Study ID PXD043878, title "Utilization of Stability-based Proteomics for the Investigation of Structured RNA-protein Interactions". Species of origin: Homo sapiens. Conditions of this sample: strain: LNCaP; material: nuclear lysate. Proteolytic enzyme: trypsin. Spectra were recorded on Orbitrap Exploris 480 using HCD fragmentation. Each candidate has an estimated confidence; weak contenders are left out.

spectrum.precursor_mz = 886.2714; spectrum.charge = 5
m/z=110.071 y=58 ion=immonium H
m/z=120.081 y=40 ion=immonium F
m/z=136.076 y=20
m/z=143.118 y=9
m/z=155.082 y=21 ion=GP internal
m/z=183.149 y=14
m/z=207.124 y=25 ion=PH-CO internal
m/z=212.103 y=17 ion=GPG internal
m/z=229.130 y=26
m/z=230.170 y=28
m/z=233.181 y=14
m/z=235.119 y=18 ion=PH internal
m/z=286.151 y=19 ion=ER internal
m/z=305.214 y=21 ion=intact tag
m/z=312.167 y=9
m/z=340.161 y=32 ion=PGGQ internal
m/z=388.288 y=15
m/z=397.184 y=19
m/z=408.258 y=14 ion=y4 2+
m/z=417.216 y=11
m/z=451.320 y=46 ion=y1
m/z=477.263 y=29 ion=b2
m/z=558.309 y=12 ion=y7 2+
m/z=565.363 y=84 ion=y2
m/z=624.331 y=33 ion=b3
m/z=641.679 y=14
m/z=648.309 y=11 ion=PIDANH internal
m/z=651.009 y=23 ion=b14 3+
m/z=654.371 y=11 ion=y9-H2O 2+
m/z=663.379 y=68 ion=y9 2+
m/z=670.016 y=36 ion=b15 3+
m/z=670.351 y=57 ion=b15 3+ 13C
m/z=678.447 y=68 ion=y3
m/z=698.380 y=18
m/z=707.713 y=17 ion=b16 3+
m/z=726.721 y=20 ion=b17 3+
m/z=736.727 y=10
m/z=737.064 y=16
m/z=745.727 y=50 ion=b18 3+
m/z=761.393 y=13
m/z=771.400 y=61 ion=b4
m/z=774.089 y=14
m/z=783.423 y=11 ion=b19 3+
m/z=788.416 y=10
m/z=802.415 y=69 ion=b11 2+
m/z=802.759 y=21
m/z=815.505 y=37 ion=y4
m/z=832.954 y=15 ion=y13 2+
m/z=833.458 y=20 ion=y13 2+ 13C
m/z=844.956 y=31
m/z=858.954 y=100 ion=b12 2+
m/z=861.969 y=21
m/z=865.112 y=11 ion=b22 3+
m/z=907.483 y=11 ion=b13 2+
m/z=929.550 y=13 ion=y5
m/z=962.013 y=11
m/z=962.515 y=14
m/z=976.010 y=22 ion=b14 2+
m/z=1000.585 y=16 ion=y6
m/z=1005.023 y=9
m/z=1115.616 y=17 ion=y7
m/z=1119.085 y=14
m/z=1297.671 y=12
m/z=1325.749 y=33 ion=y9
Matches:
1. (tmtpro)-GDFFPPERPQQLPHGLGGIGMGLGPGGQPIDANHLNK(tmtpro) - 0.99
Error: -1.1 ppm | Backbone bonds with an ion: 22 of 36 | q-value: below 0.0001 | Species: Homo sapiens